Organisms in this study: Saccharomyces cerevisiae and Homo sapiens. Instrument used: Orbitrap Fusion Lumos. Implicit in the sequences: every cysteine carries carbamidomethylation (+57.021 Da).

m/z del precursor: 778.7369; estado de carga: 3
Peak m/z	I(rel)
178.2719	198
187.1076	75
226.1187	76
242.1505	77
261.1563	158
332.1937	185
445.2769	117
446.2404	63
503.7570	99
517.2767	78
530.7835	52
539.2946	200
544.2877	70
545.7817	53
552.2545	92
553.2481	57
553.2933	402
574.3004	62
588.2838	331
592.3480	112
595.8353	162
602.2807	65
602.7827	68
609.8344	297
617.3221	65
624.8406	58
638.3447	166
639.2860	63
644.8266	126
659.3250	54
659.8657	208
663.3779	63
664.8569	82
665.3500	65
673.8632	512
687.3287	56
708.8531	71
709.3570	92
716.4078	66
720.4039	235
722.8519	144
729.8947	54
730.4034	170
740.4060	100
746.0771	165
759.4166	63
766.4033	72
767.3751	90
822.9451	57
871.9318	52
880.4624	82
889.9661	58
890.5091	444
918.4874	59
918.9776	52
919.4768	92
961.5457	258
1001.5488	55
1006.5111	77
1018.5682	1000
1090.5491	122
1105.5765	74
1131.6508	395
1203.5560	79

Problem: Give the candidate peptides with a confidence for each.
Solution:
1. VSNNHSKLS(ph)GVLGAIGGAFLANK, probability 99%

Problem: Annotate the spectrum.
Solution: 187.1076 = b2, 242.1505 = LGA internal, 261.1563 = y2, 332.1937 = y3, 445.2769 = y4, 446.2404 = FLAN internal, 503.7570 = b10-H3PO4²⁺, 552.2545 = b5, 553.2481 = b5 M+1, 553.2933 = b11-H3PO4²⁺, 592.3480 = y5, 602.2807 = b11²⁺, 602.7827 = b11²⁺ M+1, 609.8344 = b12-H3PO4²⁺, 638.3447 = b13-H3PO4²⁺, 639.2860 = b6, 663.3779 = y6, 673.8632 = b14-H3PO4²⁺, 687.3287 = b13²⁺, 720.4039 = y7, 722.8519 = b14²⁺, 730.4034 = b15-H3PO4²⁺, 746.0771 = precursor-H3PO4³⁺, 767.3751 = b7, 822.9451 = b18-H3PO4²⁺, 871.9318 = b18²⁺, 880.4624 = b8, 890.5091 = y9, 961.5457 = y10, 1001.5488 = y11-NH3, 1006.5111 = b10-H3PO4, 1018.5682 = y11, 1105.5765 = b11-H3PO4, 1131.6508 = y12, 1203.5560 = b11

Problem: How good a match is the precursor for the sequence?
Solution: By calculation the m/z is 778.7370, which means an error of -0.2 ppm.

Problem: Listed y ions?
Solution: y2, y3, y4, y5, y6, y7, y9, y10, y11 and y12.